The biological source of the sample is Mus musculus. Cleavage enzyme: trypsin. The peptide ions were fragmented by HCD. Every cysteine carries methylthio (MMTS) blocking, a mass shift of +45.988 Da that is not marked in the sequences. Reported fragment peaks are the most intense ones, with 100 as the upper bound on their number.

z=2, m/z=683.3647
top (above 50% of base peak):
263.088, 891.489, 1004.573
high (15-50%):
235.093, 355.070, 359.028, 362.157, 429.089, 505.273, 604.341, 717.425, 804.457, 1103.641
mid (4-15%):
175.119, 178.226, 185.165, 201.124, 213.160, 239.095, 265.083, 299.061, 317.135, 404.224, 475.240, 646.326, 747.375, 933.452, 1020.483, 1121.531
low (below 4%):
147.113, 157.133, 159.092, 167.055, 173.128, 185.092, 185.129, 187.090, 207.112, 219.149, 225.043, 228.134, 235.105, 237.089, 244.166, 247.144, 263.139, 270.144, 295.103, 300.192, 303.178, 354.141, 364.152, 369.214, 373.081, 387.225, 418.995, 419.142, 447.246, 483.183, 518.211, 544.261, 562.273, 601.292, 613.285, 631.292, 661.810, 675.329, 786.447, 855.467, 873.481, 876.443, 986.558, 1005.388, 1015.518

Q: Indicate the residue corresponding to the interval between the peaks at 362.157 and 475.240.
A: The gap amounts to 113.083; the matching residue is leucine or isoleucine (L/I) at residue mass 113.084.

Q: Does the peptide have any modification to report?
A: No, none to report.

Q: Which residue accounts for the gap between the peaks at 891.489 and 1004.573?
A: The gap amounts to 113.084; the matching residue is leucine or isoleucine (L/I) at residue mass 113.084.

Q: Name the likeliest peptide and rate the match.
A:
  CIVISSLVTTQR	confident

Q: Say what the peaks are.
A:
* 175.12 = y1
* 303.18 = y2
* 404.22 = y3
* 505.27 = y4
* 604.34 = y5
* 717.43 = y6
* 804.46 = y7
* 891.49 = y8
* 1004.57 = y9
* 1103.64 = y10
* 263.09 = b2
* 362.16 = b3
* 475.24 = b4
* 562.27 = b5
* 786.45 = y7-H2O
* 873.48 = y8-H2O
* 986.56 = y9-H2O
* 544.26 = b5-H2O
* 631.29 = b6-H2O
* 235.09 = a2
* 447.25 = a4
* 173.13 = int. IS-CO
* 185.17 = int. IV-CO
* 201.12 = int. IS
* 213.16 = int. IV
* 300.19 = int. VIS
* 387.23 = int. VISS

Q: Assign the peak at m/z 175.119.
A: The ion y1 gives the peak at m/z 175.119; it corresponds to the last residue (R), charge 1+.

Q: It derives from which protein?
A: Probable helicase senataxin (Setx, A2AKX3), residues 1853 to 1864.